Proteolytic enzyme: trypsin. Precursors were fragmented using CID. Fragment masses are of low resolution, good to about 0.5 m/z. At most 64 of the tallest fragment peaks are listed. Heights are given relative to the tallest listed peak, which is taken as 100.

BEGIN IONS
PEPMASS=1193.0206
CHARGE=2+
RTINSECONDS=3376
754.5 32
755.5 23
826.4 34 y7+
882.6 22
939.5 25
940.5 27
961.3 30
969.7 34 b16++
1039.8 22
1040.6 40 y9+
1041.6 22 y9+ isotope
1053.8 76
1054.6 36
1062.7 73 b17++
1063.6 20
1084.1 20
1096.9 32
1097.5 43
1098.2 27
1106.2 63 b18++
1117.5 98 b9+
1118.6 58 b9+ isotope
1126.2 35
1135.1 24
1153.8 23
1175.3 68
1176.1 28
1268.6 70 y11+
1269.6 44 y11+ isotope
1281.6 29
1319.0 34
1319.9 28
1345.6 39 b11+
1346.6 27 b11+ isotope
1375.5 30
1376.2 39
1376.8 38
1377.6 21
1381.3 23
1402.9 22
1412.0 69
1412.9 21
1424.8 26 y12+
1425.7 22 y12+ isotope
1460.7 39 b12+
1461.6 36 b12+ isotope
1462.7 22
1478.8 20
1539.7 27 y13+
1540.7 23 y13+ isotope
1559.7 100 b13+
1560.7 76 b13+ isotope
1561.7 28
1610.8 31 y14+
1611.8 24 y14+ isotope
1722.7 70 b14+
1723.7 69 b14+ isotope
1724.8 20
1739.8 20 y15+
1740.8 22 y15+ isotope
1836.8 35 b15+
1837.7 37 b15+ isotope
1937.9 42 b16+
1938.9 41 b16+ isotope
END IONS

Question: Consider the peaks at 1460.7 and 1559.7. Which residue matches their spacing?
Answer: It works out to 99.0, which fits valine (V) (residue mass 99.1).

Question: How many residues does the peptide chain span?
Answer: Number of residues: 20.

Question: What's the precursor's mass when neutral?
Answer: The neutral mass is 2384.027 Da, from (m/z − 1.00728) × 2.

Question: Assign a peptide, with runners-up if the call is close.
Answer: GC[Carbamidomethyl]ELWEADRPMDVYNTWSGV
Estimated confidence: 99%

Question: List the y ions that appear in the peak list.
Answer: y7, y9, y11, y12, y13, y14 and y15.